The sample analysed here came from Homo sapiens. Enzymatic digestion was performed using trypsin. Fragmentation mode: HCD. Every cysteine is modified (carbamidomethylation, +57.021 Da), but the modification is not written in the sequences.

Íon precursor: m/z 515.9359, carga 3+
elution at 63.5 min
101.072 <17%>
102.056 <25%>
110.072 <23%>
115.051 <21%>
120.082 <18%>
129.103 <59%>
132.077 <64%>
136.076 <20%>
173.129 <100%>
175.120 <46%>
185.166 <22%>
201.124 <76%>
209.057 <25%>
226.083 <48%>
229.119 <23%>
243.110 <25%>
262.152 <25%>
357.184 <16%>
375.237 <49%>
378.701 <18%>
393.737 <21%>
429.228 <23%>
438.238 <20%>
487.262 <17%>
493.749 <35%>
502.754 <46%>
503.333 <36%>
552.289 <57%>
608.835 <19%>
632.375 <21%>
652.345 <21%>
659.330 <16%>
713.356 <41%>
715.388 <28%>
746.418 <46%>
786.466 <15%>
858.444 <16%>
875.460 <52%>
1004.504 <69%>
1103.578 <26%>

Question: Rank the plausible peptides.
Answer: NQSLVEENEKLSR (very high, 99%)

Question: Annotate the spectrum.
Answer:
175.120	y1 +R
262.152	y2 +S
375.237	y3 +L
503.333	y4 +K
632.375	y5 +E
746.418	y6 +N
875.460	y7 +E
438.238	y7^2
1004.504	y8 +E
502.754	y8^2
1103.578	y9 +V
552.289	y9^2
608.835	y10^2 +L
652.345	y11^2 +S
243.110	b2 +NQ
858.444	y7-NH3
429.228	y7-H2O^2
493.749	y8-H2O^2
226.083	b2-NH3
173.129	internal-SL-CO
201.124	internal-SL
229.119	internal-VE
101.072	Q immonium
102.056	E immonium

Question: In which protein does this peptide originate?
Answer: Chromosome-associated kinesin KIF4A (KIF4A, O95239), residues 392 to 404 (not unique: other genes encoding it, 1).